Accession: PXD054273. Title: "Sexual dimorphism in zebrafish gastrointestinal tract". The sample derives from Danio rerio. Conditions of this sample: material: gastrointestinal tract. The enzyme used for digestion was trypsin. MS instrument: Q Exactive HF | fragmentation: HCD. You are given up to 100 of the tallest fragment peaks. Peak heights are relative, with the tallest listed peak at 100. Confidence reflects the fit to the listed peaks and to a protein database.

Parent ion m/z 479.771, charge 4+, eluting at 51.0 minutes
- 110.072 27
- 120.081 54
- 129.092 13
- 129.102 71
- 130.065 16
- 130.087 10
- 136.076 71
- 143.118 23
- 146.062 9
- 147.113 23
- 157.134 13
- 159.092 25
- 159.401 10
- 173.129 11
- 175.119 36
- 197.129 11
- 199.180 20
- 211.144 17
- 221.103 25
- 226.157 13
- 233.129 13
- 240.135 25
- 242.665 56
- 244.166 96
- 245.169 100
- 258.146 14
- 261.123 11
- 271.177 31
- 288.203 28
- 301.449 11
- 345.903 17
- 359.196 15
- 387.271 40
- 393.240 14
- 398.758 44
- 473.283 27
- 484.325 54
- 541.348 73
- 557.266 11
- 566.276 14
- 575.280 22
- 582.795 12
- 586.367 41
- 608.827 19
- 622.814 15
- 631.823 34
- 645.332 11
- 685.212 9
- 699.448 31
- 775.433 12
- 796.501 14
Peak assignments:
110.072 → imm H
175.119 → y1
240.135 → b2-H2O
242.665 → y4++
258.146 → b2
271.177 → y5++
288.203 → y2
359.196 → b3
387.271 → y3
484.325 → y4
541.348 → y5
566.276 → b10-H2O++
575.280 → b10++
622.814 → b11-H2O++
631.823 → b11++
What it could be: {"EKTPEEQHLGILGPVIR": "high, 99%"}
Modifications: none
Chemical formula: C85H142N24O26
Monoisotopic mass: 1915.0527 Da
Share of listed intensity explained: 34%
Bonds covered: 9 of 16
Organism: Danio rerio